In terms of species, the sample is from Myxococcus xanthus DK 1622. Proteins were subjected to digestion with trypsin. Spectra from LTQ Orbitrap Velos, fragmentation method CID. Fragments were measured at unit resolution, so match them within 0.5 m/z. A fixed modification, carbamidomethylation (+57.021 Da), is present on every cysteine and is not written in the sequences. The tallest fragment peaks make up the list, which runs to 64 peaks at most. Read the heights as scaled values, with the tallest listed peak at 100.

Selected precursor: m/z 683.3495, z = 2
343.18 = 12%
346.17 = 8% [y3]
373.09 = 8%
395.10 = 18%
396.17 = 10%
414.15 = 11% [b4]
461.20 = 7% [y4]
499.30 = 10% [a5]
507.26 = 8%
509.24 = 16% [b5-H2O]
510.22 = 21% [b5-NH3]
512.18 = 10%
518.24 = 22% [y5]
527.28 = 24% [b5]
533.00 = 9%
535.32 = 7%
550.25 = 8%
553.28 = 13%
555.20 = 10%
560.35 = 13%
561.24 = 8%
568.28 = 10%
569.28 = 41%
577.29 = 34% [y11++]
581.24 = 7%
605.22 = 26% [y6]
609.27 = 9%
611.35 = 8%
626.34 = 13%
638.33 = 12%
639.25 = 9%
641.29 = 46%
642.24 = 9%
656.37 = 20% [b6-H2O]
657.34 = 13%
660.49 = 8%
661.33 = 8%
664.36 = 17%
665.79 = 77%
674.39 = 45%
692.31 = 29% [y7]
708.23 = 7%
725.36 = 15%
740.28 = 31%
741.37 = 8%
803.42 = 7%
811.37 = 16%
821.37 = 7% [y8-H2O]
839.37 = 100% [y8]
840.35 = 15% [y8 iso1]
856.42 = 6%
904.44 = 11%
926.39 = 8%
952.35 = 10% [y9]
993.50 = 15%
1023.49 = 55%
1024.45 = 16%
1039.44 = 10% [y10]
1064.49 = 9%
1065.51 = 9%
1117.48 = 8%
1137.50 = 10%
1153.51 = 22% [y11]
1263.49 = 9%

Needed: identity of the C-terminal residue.
R = arginine.

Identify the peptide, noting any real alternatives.
VINSLFSSGDGNR (90%)